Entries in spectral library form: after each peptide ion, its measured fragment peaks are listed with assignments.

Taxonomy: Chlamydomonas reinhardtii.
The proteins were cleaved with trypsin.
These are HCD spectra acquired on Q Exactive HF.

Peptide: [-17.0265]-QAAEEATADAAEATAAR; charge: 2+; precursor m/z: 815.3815
```text
x:154.122 | y:1.000
x:1047.506 | y:0.764 | id:y11
x:875.420 | y:0.642 | id:y9
x:384.223 | y:0.622
x:582.360 | y:0.612
x:946.457 | y:0.521 | id:y10
x:401.250 | y:0.473
x:1118.543 | y:0.466 | id:y12
x:201.087 | y:0.422
x:760.392 | y:0.380 | id:y8
x:148.060 | y:0.359
x:780.497 | y:0.354
x:313.186 | y:0.352
x:383.155 | y:0.332 | id:b4
x:263.087 | y:0.322
x:512.197 | y:0.316 | id:b5
x:330.128 | y:0.301 | id:int AEE
x:689.356 | y:0.285 | id:y7
x:599.387 | y:0.260
x:231.060 | y:0.240
x:618.320 | y:0.235 | id:y6
x:259.092 | y:0.229
x:171.149 | y:0.225
x:489.276 | y:0.212 | id:y5
x:245.076 | y:0.209
x:474.145 | y:0.195
x:212.234 | y:0.182
x:666.269 | y:0.178 | id:b7-H2O
x:397.279 | y:0.178
x:850.266 | y:0.166
x:312.118 | y:0.151 | id:int AEE-H2O
x:359.117 | y:0.148
x:254.113 | y:0.146 | id:b3
x:378.112 | y:0.145
x:185.055 | y:0.135
x:468.316 | y:0.128
x:455.152 | y:0.128
x:360.104 | y:0.126
x:703.210 | y:0.126
x:1247.584 | y:0.123 | id:y13
x:175.118 | y:0.122 | id:y1
x:342.091 | y:0.120
x:187.071 | y:0.120
x:428.211 | y:0.118
x:832.255 | y:0.118
x:583.247 | y:0.118
x:203.066 | y:0.118
x:241.081 | y:0.117
x:418.240 | y:0.115 | id:y4
x:226.118 | y:0.111 | id:a3
x:588.191 | y:0.110
x:244.092 | y:0.109
x:473.163 | y:0.108
x:216.170 | y:0.103
x:317.193 | y:0.102 | id:y3
x:1100.532 | y:0.100 | id:y12-H2O
x:763.475 | y:0.099
x:1009.570 | y:0.097
x:456.138 | y:0.097
x:565.331 | y:0.095
x:685.202 | y:0.091
x:651.360 | y:0.087
x:341.108 | y:0.085
x:284.123 | y:0.085
```
How sure: 0.90